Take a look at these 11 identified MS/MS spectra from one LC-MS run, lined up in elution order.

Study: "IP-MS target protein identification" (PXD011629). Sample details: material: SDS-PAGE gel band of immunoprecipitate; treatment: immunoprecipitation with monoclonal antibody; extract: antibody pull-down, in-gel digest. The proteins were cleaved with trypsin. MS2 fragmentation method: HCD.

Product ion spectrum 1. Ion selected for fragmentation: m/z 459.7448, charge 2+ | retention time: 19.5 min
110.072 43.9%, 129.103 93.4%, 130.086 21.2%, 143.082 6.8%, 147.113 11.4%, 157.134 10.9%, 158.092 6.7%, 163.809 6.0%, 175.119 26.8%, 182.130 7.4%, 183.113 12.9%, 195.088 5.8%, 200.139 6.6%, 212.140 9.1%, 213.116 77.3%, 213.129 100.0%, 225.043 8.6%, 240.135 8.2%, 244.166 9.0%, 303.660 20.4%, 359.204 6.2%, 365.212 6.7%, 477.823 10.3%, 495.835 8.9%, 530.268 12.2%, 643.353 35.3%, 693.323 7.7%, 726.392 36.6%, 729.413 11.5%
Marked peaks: y(1) +R at 175.12, y(3) +PS at 359.20, y(5) +GN at 530.27, y(6) +L at 643.35, y(1)-NH3 at 158.09, y(7)-CH4SO at 726.39, b(2)-CH4SO at 212.14
Hits:
1. KM[Oxidation]LGNPSR: 90%
Elemental formula: C37H67N13O12S
Monoisotopic mass: 917.4753 Da
Taxon: Homo sapiens
Precursor neutral mass: 917.475 Da
Residues the ladder does not order: K1-M2, G4-N5, P6-S7

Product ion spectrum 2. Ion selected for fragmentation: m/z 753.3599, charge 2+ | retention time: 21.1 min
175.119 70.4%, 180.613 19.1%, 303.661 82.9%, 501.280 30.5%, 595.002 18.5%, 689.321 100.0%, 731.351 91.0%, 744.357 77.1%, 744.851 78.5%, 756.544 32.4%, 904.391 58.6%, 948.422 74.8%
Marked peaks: y(1) +R at 175.12, y(4) +PTQ at 501.28, y(8) at 948.42, b(7) at 744.36, b(8) +C[Carbamidomethyl] at 904.39, p-NH3(2+) at 744.85
Hits:
1. SSNLRGEC[Carbamidomethyl]TPTQR: 90%
Elemental formula: C58H100N22O23S
Monoisotopic mass: 1504.7052 Da
Taxon: Homo sapiens
Precursor neutral mass: 1504.705 Da
Residues the ladder does not order: S1-R5, G6-E7, P10-Q12

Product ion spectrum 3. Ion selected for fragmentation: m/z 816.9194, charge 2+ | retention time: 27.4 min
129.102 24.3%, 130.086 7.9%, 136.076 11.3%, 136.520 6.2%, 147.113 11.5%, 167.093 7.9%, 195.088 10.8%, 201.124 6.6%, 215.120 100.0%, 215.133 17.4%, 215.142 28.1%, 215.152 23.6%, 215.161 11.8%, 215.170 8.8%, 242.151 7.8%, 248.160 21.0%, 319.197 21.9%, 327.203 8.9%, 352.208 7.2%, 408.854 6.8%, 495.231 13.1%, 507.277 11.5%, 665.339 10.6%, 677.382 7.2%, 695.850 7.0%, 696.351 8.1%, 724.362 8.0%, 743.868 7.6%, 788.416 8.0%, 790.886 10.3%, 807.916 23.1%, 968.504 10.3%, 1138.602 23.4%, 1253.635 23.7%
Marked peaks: y(1) +K at 147.11, y(2) +T at 248.16, y(3) +A at 319.20, y(5) +ST at 507.28, y(7) +GL at 677.38, y(9) +YQ at 968.50, y(11) +GL at 1138.60, y(12) +D at 1253.64, y(13)(2+) +H at 695.85, y(14)(2+) +G at 724.36, y(15)(2+) +K at 788.42, b(5) at 495.23, b(7) +GL at 665.34, b(15)(2+) at 743.87, y(1)-H2O at 129.10, y(1)-NH3 at 130.09, a(3) at 215.15, p-H2O(2+) at 807.92, int GH-CO at 167.09, int GH at 195.09, int LS at 201.12, immonium Y at 136.08, y(13)(2+) M+1 at 696.35
Hits:
1. GKGHDGLYQGLSTATK: 99%
Elemental formula: C70H113N21O24
Monoisotopic mass: 1631.8267 Da
Taxon: Homo sapiens
Precursor neutral mass: 1631.824 Da
Residues the ladder does not order: G6-L7, Y8-Q9, G10-L11, S12-T13

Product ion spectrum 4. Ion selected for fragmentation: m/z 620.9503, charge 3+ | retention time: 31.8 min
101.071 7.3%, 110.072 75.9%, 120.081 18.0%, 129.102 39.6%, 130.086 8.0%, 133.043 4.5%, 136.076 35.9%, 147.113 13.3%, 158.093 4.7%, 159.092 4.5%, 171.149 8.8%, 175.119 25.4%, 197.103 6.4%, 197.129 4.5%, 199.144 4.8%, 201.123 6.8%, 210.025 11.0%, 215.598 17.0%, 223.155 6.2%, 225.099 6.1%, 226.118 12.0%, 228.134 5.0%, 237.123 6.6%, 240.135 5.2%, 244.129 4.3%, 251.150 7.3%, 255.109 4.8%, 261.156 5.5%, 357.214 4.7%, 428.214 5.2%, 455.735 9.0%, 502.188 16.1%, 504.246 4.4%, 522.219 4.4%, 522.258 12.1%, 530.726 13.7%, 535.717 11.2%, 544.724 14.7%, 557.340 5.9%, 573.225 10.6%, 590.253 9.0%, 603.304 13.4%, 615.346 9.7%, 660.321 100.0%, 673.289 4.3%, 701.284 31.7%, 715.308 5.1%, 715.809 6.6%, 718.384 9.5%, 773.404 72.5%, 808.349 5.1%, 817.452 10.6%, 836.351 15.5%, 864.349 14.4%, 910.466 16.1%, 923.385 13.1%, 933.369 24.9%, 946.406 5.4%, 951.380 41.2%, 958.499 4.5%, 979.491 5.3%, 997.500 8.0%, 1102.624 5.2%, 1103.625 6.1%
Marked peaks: y(1) +R at 175.12, y(5) at 603.30, y(6) +G at 660.32, y(7) +L at 773.40, y(8) +H at 910.47, y(8)(2+) at 455.74, y(9) +S at 997.50, b(4) at 502.19, b(5) +A at 573.23, b(6) +Q at 701.28, b(7) +Y at 864.35, b(8) +S at 951.38, b(9)(2+) +H at 544.72, b(13)(2+) at 715.31, b(14)(2+) +W at 808.35, y(1)-NH3 at 158.09, y(9)-H2O at 979.49, b(2)-NH3 at 255.11, b(8)-H2O at 933.37, b(9)-H2O(2+) at 535.72, a(6) at 673.29, a(7) at 836.35, a(8) at 923.39, int SH-CO at 197.10, int HL-CO at 223.16, int SH at 225.10, int LGG at 228.13, int HL at 251.15, immonium Q at 101.07, immonium H at 110.07, immonium Y at 136.08, immonium W at 159.09, b(13)(2+) M+1 at 715.81
Hits:
1. DRDDAQYSHLGGNWAR: 99%
Elemental formula: C78H113N27O27
Monoisotopic mass: 1859.8299 Da
Taxon: Homo sapiens
Precursor neutral mass: 1859.829 Da
Residues the ladder does not order: D1-D4, G12-N13

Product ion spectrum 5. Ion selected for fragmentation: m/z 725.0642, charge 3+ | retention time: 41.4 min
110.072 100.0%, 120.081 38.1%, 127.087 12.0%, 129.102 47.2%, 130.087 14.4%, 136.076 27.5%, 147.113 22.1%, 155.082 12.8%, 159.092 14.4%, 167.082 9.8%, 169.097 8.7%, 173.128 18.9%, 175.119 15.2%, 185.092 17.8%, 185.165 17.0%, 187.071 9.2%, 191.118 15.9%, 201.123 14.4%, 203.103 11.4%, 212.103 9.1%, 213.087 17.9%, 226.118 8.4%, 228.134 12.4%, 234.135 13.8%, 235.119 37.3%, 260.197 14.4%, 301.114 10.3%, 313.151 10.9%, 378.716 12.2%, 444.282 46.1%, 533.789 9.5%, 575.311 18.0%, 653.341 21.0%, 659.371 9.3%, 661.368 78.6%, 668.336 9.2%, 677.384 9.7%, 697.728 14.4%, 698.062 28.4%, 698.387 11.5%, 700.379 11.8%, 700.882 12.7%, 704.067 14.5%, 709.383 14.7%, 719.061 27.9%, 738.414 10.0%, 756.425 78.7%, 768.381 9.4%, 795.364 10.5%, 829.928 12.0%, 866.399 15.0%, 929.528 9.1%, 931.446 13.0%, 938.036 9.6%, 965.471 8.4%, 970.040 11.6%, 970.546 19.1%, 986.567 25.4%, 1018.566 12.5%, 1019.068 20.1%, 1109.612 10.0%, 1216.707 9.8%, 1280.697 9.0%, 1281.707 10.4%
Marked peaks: y(1) +K at 147.11, y(2) +L at 260.20, y(4) +PS at 444.28, y(7) +GGT at 659.37, y(8) +P at 756.43, y(8)(2+) at 378.72, y(18)(2+) at 970.04, y(19)(2+) +P at 1018.57, b(2) +HP at 235.12, b(12)(2+) at 709.38, y(1)-H2O at 129.10, y(1)-NH3 at 130.09, y(8)-H2O at 738.41, y(18)-CH4SO(2+) at 938.04, y(19)-CH4SO(2+) at 986.57, p-H2O(3+) at 719.06, int PGG at 212.10, int PGGT at 313.15, immonium H at 110.07, y(18)(2+) M+1 at 970.55, y(19)(2+) M+1 at 1019.07
Hits:
1. HPDLVRPLQM[Oxidation]TIPGGTPSLK: 90%
Elemental formula: C96H161N27O28S
Monoisotopic mass: 2172.1725 Da
Taxon: Homo sapiens
Precursor neutral mass: 2172.171 Da
Residues the ladder does not order: D3-I12, G14-T16, P17-S18

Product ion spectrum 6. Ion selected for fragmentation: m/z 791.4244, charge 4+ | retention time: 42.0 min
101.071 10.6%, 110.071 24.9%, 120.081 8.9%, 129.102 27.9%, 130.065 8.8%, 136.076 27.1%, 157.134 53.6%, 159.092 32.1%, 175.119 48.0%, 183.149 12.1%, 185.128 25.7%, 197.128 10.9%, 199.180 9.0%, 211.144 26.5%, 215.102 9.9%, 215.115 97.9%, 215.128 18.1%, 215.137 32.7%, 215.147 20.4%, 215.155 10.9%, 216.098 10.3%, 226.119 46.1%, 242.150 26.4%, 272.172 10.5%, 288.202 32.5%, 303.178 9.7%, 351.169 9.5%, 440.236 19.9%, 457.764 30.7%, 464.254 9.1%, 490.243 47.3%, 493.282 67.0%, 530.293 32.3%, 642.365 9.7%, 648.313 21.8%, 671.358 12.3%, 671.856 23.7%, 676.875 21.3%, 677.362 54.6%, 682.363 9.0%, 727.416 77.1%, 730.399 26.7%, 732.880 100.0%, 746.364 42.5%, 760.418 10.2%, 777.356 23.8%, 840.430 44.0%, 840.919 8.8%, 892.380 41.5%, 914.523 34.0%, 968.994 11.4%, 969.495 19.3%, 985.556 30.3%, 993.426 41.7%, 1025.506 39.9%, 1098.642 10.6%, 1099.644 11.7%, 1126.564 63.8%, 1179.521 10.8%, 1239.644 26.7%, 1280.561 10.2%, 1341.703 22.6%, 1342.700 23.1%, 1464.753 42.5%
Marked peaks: y(1) +R at 175.12, y(2) +Q at 303.18, y(3) +H at 440.24, y(5) +LE at 682.36, y(7) +GT at 840.43, y(9) +GQ at 1025.51, y(10) +T at 1126.56, y(11) +I at 1239.64, y(13) +PQ at 1464.75, y(13)(2+) at 732.88, y(18)(2+) at 968.99, b(2) +AI at 185.13, b(7) at 730.40, b(9) +LA at 914.52, b(9)(2+) at 457.76, b(10) +A at 985.56, b(10)(2+) at 493.28, b(11) +L at 1098.64, b(13)(2+) +QG at 642.37, b(14)-H2O(2+) at 676.88, b(14)-NH3(2+) at 677.36, a(2) at 157.13, int IT-H2O at 197.13, int IT at 215.14, int SQ at 216.10, int QP at 226.12, int LQ at 242.15, immonium Q at 101.07, immonium H at 110.07, y(18)(2+) M+1 at 969.50, b(11) M+1 at 1099.64
Hits:
1. AIASLHHLAALQGSISQPQITGQGTLEHQR: 99%
Elemental formula: C136H224N44O43
Monoisotopic mass: 3161.6694 Da
Taxon: Homo sapiens
Precursor neutral mass: 3161.668 Da
Residues the ladder does not order: A1-I2, A3-H7, L8-A9, S14-Q17, P18-Q19, G22-Q23, G24-T25, L26-E27

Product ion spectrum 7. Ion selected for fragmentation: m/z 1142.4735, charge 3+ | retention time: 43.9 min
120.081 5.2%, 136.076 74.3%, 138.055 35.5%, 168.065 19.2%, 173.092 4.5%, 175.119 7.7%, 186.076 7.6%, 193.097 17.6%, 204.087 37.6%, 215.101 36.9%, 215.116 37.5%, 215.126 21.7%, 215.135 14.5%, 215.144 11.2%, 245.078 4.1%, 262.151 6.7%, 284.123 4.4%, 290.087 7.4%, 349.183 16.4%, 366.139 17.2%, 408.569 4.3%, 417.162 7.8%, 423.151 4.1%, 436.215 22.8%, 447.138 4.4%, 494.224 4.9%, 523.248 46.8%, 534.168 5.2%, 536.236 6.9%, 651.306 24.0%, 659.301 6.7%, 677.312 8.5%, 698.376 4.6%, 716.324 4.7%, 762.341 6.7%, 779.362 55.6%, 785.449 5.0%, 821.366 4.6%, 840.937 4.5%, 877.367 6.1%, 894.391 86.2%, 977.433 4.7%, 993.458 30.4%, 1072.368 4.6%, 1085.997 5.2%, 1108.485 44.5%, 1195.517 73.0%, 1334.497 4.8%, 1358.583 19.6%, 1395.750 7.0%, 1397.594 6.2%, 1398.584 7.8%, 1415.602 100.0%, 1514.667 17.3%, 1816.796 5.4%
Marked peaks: y(1) +R at 175.12, y(2) +S at 262.15, y(3) +S at 349.18, y(4) +S at 436.22, y(5) +S at 523.25, y(6) +Q at 651.31, y(7) +Q at 779.36, y(8) +D at 894.39, y(9) +V at 993.46, y(10) +D at 1108.49, y(11) +S at 1195.52, y(12) +Y at 1358.58, y(13) +G at 1415.60, y(14) +V at 1514.67, b(2) +AT at 173.09, b(4) +ED at 417.16, b(6) +FL at 677.31, b(8) +GS at 821.37, y(7)-NH3 at 762.34, y(8)-NH3 at 877.37, y(13)-H2O at 1397.59, y(13)-NH3 at 1398.58, b(3)-H2O at 284.12, b(6)-H2O at 659.30, b(7)-H2O at 716.32, int DV at 215.10, int ED at 245.08, int GYSD at 423.15, int SEDD at 447.14, immonium F at 120.08, immonium Y at 136.08
Hits:
1. ATEDFLGSSSGYSSEDDYVGYSDVDQQSSSSR: 99%
Elemental formula: C141H205N37O63
Monoisotopic mass: 3424.3975 Da
Taxon: Homo sapiens
Precursor neutral mass: 3424.399 Da
Residues the ladder does not order: A1-T2, E3-D4, F5-L6, G7-S8, S9-Y18

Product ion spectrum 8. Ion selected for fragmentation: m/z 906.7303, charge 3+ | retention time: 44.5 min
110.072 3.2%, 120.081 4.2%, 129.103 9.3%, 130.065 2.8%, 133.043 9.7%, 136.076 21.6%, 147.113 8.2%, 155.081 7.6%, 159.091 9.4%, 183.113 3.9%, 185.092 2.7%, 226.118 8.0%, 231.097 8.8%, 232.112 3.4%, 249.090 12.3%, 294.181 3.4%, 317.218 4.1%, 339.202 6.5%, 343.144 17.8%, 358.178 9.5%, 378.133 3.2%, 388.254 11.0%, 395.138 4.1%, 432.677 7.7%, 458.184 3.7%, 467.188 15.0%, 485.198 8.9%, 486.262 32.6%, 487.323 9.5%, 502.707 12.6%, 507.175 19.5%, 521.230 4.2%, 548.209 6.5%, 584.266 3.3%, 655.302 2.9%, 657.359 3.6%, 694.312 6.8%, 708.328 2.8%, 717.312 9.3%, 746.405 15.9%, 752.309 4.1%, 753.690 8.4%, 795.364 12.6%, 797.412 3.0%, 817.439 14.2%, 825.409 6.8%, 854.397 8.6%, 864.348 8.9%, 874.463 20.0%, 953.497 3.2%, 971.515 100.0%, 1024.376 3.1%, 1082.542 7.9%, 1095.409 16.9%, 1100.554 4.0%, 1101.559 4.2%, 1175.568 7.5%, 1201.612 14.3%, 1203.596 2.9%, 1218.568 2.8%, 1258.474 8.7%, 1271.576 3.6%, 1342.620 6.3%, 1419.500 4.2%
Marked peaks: y(1) +K at 147.11, y(3) +GI at 317.22, y(4) +A at 388.25, y(5) +V at 487.32, y(8) +GSD at 746.41, y(9) +A at 817.44, y(10) +G at 874.46, y(11) +P at 971.52, y(11)(2+) at 486.26, y(12) +E at 1100.55, y(13) +T at 1201.61, b(2) +M[Oxidation]T at 249.09, b(3) +E at 378.13, b(4) +E at 507.18, b(6) +PL at 717.31, b(7) +M[Oxidation] at 864.35, b(8) +C[Carbamidomethyl] at 1024.38, b(9) +A at 1095.41, b(10) +Y at 1258.47, y(1)-H2O at 129.10, y(11)-H2O at 953.50, y(12)-H2O at 1082.54, b(2)-CH4SO at 185.09, int PG at 155.08, int PGA at 226.12, int TE at 231.10, int PLM[Oxidation] at 358.18, int C[Carbamidomethyl]AY at 395.14, int PGAGSD at 485.20, int PLM[Oxidation]C[Carbamidomethyl]AY at 752.31, immonium C(cam) at 133.04, immonium Y at 136.08, y(12) M+1 at 1101.56
Hits:
1. M[Oxidation]TEEPLM[Oxidation]C[Carbamidomethyl]AYC[Carbamidomethyl]VTEPGAGSDVAGIK: 99%
Elemental formula: C112H180N28O42S4
Monoisotopic mass: 2717.1693 Da
Precursor neutral mass: 2717.169 Da
Residues the ladder does not order: M1-T2, P5-L6, C11-V12, G18-D20, G23-I24

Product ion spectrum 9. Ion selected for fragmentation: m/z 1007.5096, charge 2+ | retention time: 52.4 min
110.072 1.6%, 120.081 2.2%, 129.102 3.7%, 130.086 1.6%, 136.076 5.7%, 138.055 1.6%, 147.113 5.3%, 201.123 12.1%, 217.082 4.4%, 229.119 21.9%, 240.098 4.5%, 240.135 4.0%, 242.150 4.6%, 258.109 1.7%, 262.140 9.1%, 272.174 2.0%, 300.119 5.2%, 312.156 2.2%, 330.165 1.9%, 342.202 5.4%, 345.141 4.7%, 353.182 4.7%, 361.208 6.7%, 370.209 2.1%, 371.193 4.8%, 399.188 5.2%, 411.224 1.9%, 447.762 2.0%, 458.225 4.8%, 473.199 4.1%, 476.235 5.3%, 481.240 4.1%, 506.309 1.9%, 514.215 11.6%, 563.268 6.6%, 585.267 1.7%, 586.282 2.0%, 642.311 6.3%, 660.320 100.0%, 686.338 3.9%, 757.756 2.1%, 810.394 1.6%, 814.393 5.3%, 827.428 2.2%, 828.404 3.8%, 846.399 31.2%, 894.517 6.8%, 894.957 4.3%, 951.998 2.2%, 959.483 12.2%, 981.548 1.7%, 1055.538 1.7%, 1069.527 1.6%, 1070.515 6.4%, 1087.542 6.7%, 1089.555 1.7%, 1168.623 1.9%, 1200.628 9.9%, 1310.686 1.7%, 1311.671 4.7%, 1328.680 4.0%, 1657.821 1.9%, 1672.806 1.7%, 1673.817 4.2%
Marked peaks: y(1) +K at 147.11, y(2) +D at 262.14, y(3) +V at 361.21, y(4) +D at 476.24, y(5) +S at 563.27, y(6) +P at 660.32, y(7) +W at 846.40, y(8) +L at 959.48, y(9) +Q at 1087.54, y(10) +L at 1200.63, y(11) +Q at 1328.68, y(14) +SEQ at 1672.81, b(2) +VE at 229.12, b(3) +L at 342.20, b(6) +SEQ at 686.34, b(7) +Q at 814.39, b(9) +LQ at 1055.54, b(10) +L at 1168.62, y(1)-H2O at 129.10, y(1)-NH3 at 130.09, y(4)-H2O at 458.23, y(6)-H2O at 642.31, y(9)-H2O at 1069.53, y(9)-NH3 at 1070.52, b(4)-H2O at 411.22, a(2) at 201.12, int SE at 217.08, int EQ-H2O at 240.10, int QL at 242.15, int EQ at 258.11, int PSD at 300.12, int ELS-H2O at 312.16, int ELS at 330.17, int SEQ at 345.14, int QQL at 370.21, int PSDV at 399.19, int SEQQ at 473.20, int PSDVD at 514.22
Hits:
1. VELSEQQLQLWPSDVDK: 99%
Elemental formula: C89H140N22O31
Monoisotopic mass: 2013.0055 Da
Taxon: Homo sapiens
Precursor neutral mass: 2013.005 Da
Residues the ladder does not order: V1-E2, S4-Q6

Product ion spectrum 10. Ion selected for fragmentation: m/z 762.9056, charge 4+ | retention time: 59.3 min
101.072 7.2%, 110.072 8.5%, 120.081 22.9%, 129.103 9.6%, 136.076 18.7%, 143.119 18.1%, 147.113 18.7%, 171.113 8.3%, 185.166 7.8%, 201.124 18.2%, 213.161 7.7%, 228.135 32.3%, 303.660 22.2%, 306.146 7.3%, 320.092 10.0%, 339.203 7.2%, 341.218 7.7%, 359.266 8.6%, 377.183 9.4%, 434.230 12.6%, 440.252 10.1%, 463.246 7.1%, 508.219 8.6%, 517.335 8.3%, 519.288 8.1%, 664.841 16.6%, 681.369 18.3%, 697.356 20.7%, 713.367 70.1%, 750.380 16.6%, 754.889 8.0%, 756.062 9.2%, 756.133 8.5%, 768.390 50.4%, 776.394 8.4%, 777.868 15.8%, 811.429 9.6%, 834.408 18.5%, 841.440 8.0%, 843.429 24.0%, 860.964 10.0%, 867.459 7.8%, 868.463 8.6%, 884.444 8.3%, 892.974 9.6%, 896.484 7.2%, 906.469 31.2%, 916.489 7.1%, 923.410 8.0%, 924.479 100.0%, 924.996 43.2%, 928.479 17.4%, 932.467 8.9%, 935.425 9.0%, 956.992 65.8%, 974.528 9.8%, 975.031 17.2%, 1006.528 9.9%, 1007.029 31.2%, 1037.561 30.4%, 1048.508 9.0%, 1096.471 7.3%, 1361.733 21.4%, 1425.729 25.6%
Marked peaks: y(1) +K at 147.11, y(3) +LV at 359.27, y(5) +SA at 517.34, y(11)(2+) at 664.84, y(12) +P at 1425.73, y(12)(2+) at 713.37, y(14)(2+) +IM[Oxidation] at 843.43, y(15)(2+) +V at 892.97, y(16)(2+) +A at 928.48, y(17)(2+) +G at 956.99, y(18)(2+) +V at 1006.53, y(25)(2+) at 1361.73, y(25)(4+) at 681.37, b(4) at 440.25, b(6) +EQ at 697.36, b(7) +A at 768.39, b(8) +V at 867.46, b(9) +G at 924.48, b(10) +I at 1037.56, y(1)-H2O at 129.10, y(14)-CH4SO(2+) at 811.43, y(15)-CH4SO(2+) at 860.96, y(15)-NH3(2+) at 884.44, y(17)-CH4SO(2+) at 925.00, y(18)-CH4SO(2+) at 974.53, b(7)-H2O at 750.38, b(9)-H2O at 906.47, a(2) at 171.11, a(9) at 896.48, int IV-CO at 185.17, int IV at 213.16, int AVG at 228.14, int PQI at 339.20, int AVGI at 341.22, immonium Q at 101.07, immonium H at 110.07, immonium Y at 136.08, b(8) M+1 at 868.46, y(18)-CH4SO(2+) M+1 at 975.03
Hits:
1. TPQIEQAVGIVGAVIM[Oxidation]PHNM[Oxidation]YLHSALVK: 98%
Elemental formula: C136H222N36O39S2
Monoisotopic mass: 3047.5936 Da
Taxon: Homo sapiens
Precursor neutral mass: 3047.593 Da
Residues the ladder does not order: T1-Q3, E5-Q6, I15-M16, H18-H23, S24-A25, L26-V27

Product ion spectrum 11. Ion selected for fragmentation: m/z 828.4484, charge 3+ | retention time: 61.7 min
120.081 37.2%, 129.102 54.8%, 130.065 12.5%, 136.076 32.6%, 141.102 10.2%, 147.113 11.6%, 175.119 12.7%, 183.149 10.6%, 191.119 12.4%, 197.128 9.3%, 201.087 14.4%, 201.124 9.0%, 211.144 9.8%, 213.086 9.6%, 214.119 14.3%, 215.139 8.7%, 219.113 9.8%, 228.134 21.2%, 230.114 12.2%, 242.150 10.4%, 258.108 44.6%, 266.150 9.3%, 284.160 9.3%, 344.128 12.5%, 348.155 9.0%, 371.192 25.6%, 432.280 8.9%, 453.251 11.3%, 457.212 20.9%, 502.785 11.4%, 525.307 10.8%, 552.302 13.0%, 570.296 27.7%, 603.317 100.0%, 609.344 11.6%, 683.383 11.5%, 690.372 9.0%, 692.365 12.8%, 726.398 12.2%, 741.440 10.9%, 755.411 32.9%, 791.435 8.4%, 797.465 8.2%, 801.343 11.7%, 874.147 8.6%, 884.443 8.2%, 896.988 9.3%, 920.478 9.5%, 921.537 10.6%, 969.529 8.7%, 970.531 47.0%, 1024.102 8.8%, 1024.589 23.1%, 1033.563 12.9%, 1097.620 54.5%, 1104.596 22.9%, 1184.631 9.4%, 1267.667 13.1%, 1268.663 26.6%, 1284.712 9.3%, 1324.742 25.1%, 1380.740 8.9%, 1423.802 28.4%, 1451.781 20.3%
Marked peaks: y(1) +K at 147.11, y(4) +SVV at 432.28, y(6) +ME at 692.37, y(7) +V at 791.44, y(8) +E at 920.48, y(9) +L at 1033.56, y(10) +A at 1104.60, y(11) +Y at 1267.67, y(12) +L at 1380.74, y(13) +A at 1451.78, y(13)(2+) at 726.40, b(10)(2+) at 552.30, b(12)(2+) +LY at 690.37, y(1)-H2O at 129.10, b(2)-NH3 at 211.14, immonium Y at 136.08
Hits:
1. KVNDKNPHVALYALEVMESVVK: 90%
Elemental formula: C111H183N29O33S
Monoisotopic mass: 2482.3254 Da
Taxon: Homo sapiens
Precursor neutral mass: 2482.323 Da
Residues the ladder does not order: K1-V9, M17-E18, S19-V21